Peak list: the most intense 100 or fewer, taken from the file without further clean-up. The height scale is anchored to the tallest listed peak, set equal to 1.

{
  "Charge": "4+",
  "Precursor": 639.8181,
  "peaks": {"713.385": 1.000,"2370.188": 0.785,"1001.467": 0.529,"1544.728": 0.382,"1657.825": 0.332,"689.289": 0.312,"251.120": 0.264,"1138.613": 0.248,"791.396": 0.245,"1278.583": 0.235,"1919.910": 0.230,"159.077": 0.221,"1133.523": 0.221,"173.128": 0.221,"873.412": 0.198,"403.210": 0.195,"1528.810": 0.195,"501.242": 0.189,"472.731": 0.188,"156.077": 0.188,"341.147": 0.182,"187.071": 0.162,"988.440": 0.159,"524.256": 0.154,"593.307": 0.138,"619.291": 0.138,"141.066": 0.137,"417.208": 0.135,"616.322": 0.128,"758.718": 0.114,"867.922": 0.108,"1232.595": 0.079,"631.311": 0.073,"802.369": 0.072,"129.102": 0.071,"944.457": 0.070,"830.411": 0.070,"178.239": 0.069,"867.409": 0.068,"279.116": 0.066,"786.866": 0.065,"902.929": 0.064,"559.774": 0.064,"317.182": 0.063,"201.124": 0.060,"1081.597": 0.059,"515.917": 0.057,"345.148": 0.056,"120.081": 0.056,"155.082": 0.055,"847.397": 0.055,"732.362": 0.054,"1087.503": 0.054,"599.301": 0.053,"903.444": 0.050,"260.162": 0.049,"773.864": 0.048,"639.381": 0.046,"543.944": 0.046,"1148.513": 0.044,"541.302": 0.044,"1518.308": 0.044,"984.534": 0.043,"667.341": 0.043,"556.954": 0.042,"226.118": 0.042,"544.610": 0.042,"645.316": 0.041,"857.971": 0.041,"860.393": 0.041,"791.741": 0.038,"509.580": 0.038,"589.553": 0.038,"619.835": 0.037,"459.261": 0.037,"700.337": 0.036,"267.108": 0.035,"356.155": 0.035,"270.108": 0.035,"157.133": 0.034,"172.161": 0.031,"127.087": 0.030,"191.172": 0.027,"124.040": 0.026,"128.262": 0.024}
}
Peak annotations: 129.102 y1-H2O, 159.077 a2, 187.071 b2, 226.118 int(PGA), 260.162 y2, 317.182 y3, 341.147 b4, 541.302 y11^2+, 593.307 y25^4+, 599.301 y6-NH3, 616.322 y6, 713.385 y7, 786.866 b17^2+, 984.534 y10, 1081.597 y11, 1138.613 y12, 1528.810 y16, 2370.188 y25
Ranking:
  GEPGADGMQGKPGHVGPTGLPGLEGP(ox)K: low
Observed mass: 2555.243 Da

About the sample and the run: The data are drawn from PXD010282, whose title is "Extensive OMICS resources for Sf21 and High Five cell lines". Species listed for the study: Spodoptera frugiperda and Trichoplusia ni. Digest: trypsin. The software merged each recognised isotope cluster into one peak at charge 1.